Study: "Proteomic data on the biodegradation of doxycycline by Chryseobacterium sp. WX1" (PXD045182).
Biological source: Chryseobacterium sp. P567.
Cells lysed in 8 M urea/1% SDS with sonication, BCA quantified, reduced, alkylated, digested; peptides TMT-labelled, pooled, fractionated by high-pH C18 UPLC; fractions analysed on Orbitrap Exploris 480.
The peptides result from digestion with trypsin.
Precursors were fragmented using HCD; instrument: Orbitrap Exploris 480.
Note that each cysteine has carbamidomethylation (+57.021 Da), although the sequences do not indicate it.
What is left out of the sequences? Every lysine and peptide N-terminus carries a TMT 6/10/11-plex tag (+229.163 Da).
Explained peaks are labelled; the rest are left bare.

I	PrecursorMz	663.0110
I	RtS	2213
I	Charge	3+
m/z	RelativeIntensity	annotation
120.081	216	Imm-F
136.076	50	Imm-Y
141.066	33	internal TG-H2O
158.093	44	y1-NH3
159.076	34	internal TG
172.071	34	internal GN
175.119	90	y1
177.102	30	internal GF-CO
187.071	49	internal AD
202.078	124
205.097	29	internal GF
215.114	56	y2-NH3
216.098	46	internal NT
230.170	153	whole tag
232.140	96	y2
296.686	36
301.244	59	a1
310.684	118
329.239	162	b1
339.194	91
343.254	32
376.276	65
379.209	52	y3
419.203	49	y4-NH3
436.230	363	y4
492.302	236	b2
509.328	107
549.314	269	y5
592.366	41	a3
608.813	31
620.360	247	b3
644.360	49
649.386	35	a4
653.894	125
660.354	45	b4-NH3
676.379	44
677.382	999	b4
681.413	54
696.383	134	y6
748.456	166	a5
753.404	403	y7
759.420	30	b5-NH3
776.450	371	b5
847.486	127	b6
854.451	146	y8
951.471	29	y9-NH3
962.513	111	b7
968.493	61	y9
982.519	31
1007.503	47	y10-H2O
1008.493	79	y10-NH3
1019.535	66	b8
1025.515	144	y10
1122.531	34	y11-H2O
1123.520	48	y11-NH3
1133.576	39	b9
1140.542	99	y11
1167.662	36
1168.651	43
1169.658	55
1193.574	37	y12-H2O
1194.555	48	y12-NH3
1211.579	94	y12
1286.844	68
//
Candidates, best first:
1. VYQGVADGNTGFLGFGR, probability 99%
Modified residues: only the fixed ones | Chemical formula: C87[13C]4H136N23[15N]O26 | Monoisotopic mass: 1986.0162 Da | Bonds covered: 16 of 16 | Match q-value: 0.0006 | Protein match: TonB-dependent receptor (EU348_22185, A0A411DTJ3)